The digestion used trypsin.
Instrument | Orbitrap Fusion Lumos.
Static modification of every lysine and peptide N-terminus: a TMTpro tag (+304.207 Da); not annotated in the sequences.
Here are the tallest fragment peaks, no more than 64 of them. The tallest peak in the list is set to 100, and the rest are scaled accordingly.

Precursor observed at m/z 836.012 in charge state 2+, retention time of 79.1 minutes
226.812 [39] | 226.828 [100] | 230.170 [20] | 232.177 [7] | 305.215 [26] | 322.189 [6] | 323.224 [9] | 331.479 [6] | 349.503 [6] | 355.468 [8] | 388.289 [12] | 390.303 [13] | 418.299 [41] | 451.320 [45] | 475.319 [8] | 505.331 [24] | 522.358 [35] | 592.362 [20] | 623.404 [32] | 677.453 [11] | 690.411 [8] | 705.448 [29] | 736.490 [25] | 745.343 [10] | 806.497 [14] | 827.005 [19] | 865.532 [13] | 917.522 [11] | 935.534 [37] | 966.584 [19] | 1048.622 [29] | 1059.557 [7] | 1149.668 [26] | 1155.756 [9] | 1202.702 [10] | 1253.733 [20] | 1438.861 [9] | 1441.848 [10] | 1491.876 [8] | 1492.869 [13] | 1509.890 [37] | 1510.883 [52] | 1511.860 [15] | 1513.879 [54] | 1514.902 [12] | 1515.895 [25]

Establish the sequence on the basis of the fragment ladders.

Precursor (2+) at m/z 836.012: neutral mass 1670.009 Da.

In the y series, reading runs from the C-terminus and begins at water plus a proton (19.018):
y1 451.320: +432.302 = K(+304.21)
y2 522.358: +71.038 = A
y3 623.404: +101.046 = T
y4 736.490: +113.086 = L/I
y5 865.532: +129.042 = E
y6 966.584: +101.052 = T
y ion 1253.733: +287.149 = a gap that may be M + R (this step gives no order)
Step from the final y ion to the whole peptide (MH+): 417.28 = L/I with the terminal +304.21

b series, read from the N-terminus, starting from a proton (1.007):
b1 418.299: +417.292 = L/I with the terminal +304.21
b2 505.331: +87.032 = S
b3 592.362: +87.031 = S
b4 705.448: +113.086 = L/I
b5 806.497: +101.049 = T
b6 935.534: +129.037 = E
b7 1048.622: +113.088 = L/I
b8 1149.668: +101.046 = T
Step from the last b ion to MH+ less water: 503.34 = a gap that may be A + K(+304.21) (this step gives no order)

LSSLTELTAK matches; calculated mass 1670.011 Da. These steps cannot tell L from I.

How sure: 0.99
What each peak is:
* 305.22 = cleaved tag
* 390.30 = a1
* 418.30 = b1
* 451.32 = y1
* 505.33 = b2
* 522.36 = y2
* 592.36 = b3
* 623.40 = y3
* 677.45 = a4
* 705.45 = b4
* 736.49 = y4
* 806.50 = b5
* 827.01 = p-H2O++
* 865.53 = y5
* 917.52 = b6-H2O
* 935.53 = b6
* 966.58 = y6
* 1048.62 = b7
* 1149.67 = b8
* 1202.70 = b9-H2O
* 1253.73 = y9